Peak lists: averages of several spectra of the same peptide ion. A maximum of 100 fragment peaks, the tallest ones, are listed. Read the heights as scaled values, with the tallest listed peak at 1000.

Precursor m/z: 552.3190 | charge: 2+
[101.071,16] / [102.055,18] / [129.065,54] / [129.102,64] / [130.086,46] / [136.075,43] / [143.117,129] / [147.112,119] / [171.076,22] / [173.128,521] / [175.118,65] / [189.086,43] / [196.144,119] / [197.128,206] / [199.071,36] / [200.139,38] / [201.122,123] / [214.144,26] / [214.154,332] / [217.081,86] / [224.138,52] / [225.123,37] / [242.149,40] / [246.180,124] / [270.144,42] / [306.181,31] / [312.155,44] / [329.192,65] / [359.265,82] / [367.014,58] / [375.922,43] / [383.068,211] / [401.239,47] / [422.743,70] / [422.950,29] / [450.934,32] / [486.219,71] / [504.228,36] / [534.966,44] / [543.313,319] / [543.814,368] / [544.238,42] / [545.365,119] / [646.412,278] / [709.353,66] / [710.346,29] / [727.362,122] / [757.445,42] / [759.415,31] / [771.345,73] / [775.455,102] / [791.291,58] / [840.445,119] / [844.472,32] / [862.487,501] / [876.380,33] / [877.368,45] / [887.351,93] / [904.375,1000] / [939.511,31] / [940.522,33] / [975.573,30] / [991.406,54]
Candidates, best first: {"QISETSVIVK": "99%"}
Modified residues: none
Molecular formula: C48H86N12O17
Monoisotopic mass: 1102.6234 Da
Cleavages seen: 8 of 9
From protein: Keratin, type II cuticular Hb2 (KRT82, Q9NSB4)
Species: Homo sapiens
Fragment assignments:
147.11 y1
246.18 y2
359.27 y3
545.37 y5
646.41 y6
775.46 y7
862.49 y8
975.57 y9
242.15 b2
129.10 y1-H2O
130.09 y1-NH3
757.45 y7-H2O
844.47 y8-H2O
422.74 y8-H2O^2
224.14 b2-H2O
225.12 b2-NH3
312.16 b3-NH3
727.36 b7-H2O
840.45 b8-H2O
939.51 b9-H2O
101.07 a1
214.15 a2
543.31 prec-H2O^2
171.08 TS-H2O internal
173.13 IS-CO internal
189.09 TS internal
199.07 SE-H2O internal
201.12 IS internal
217.08 SE internal
401.24 TSVI internal
102.06 immonium E
543.81 prec-H2O^2 13C
940.52 b9-H2O 13C

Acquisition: Biological source: Homo sapiens. The technique used to fragment the peptides was HCD.